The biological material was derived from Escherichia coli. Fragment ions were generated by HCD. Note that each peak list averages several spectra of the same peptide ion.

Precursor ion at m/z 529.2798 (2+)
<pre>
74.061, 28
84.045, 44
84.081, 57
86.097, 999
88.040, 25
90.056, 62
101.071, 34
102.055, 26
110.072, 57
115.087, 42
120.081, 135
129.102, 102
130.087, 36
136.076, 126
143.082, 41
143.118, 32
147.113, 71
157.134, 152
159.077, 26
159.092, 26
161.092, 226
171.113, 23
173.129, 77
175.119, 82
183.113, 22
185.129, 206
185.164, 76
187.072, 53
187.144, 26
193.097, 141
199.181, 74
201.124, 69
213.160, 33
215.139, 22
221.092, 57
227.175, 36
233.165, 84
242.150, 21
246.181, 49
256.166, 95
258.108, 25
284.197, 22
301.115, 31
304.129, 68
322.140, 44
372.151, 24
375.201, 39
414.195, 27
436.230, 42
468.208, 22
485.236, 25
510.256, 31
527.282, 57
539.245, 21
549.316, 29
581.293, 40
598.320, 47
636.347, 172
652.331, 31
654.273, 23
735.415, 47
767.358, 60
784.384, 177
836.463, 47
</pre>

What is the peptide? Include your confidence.
1. LLDNAAADLAA	0.99

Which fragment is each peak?
y(1) at 90.056 | y(2) at 161.092 | b(2) at 227.175 | b(5) at 527.282 | b(6) at 598.320 | b(8) at 784.384 | y(2)-H2O at 143.082 | y(3)-H2O at 256.166 | b(5)-NH3 at 510.256 | b(6)-NH3 at 581.293 | b(7)-NH3 at 652.331 | b(8)-NH3 at 767.358 | a(2) at 199.181 | internal AAD at 258.108 | internal DNA at 301.115 | internal DNAA at 372.151 | internal LDNA at 414.195 | L/I immonium at 86.097 | D immonium at 88.040

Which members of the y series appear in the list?
y1 and y2.

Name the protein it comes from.
Large ribosomal subunit protein uL5 (rplE, P62399), residues 49 to 59.

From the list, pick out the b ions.
b2, b5, b6 and b8.